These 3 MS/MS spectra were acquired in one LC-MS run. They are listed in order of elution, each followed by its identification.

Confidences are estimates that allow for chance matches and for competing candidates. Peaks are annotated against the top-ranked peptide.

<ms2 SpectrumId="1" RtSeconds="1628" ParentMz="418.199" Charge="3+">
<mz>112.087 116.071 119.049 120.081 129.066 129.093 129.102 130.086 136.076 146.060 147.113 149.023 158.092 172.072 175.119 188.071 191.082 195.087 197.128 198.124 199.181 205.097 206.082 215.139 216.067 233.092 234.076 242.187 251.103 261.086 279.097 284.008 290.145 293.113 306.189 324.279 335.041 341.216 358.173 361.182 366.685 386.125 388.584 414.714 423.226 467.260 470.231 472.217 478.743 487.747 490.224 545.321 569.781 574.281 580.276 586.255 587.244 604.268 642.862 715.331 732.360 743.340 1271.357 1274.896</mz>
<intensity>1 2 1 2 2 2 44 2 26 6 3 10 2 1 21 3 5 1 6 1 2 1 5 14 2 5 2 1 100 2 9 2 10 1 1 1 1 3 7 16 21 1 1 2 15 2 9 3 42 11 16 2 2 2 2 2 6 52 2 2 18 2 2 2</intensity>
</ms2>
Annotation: 175.119: y_1, 290.145: y_2, 361.182: y_3, 490.224: y_4, 604.268: y_5, 732.360: y_6, 366.685: y_6++, 423.226: y_7++, 487.747: y_8++, 279.097: b_2, 158.092: y_1-NH3, 472.217: y_4-H2O, 586.255: y_5-H2O, 587.244: y_5-NH3, 715.331: y_6-NH3, 358.173: y_6-NH3++, 414.714: y_7-NH3++, 478.743: y_8-H2O++, 261.086: b_2-H2O, 251.103: a_2, 242.187: internal-IK, 293.113: internal-YE, 112.087: Imm-R-NH3, 136.076: Imm-Y
Candidate: N[+0.9840]YEIKNEADR
Confidence in the match: confident

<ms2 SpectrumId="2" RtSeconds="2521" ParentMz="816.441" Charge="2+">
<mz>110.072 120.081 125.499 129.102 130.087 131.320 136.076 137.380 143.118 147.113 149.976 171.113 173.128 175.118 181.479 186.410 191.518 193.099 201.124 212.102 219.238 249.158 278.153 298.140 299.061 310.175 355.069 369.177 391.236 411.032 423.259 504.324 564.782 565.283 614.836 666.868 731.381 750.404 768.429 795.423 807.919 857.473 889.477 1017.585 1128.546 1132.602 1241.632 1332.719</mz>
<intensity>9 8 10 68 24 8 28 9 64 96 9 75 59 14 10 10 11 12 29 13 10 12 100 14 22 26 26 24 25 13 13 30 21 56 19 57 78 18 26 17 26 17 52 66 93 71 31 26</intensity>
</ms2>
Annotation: 147.113: y_1, 278.153: y_2, 391.236: y_3, 504.324: y_4, 889.477: y_8, 1017.585: y_9, 1132.602: y_10, 1332.719: y_12, 666.868: y_12++, 731.381: y_13++, 171.113: b_2, 1128.546: b_11, 564.782: b_11++, 1241.632: b_12, 129.102: y_1-H2O, 130.087: y_1-NH3, 614.836: y_11-NH3++, 369.177: b_4-H2O, 143.118: a_2, 807.919: p-NH3++, 173.128: internal-SL-CO, 201.124: internal-SL
Candidate: AVQ[+0.9840]SLDKNGVDLLMK
Confidence in the match: confident

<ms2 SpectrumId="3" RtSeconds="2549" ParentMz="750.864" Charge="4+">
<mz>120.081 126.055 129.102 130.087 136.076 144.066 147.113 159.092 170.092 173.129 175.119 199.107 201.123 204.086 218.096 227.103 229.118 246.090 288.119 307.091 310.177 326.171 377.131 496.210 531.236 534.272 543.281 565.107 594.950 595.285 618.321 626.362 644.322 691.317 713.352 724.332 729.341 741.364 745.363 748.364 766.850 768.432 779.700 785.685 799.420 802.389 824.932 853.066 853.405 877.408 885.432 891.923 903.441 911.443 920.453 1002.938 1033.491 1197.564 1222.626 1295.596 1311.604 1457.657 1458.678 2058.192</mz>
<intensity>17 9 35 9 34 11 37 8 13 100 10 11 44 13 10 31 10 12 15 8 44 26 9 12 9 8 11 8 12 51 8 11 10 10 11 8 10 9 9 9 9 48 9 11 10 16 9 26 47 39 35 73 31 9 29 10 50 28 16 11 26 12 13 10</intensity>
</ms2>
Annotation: 147.113: y_1, 310.177: y_2, 748.364: y_6, 877.408: y_7, 1033.491: y_9, 1457.657: y_12, 729.341: y_12++, 891.923: y_15++, 594.950: y_15+++, 288.119: b_3, 531.236: b_5, 644.322: b_6, 745.363: b_7, 802.389: b_8, 903.441: b_9, 129.102: y_1-H2O, 130.087: y_1-NH3, 885.432: b_9-H2O, 543.281: b_11-H2O++, 713.352: b_14-H2O++, 326.171: internal-PEV, 120.081: Imm-F, 136.076: Imm-Y, 595.285: y_15+++ 13C
Candidate: ATDKDITGTLSNPEVFNYGVETHEAYK isolated at M+1
Confidence in the match: probable

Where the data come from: The sample material stems from Homo sapiens. The proteins underwent trypsin digestion. Fragmentation method: HCD.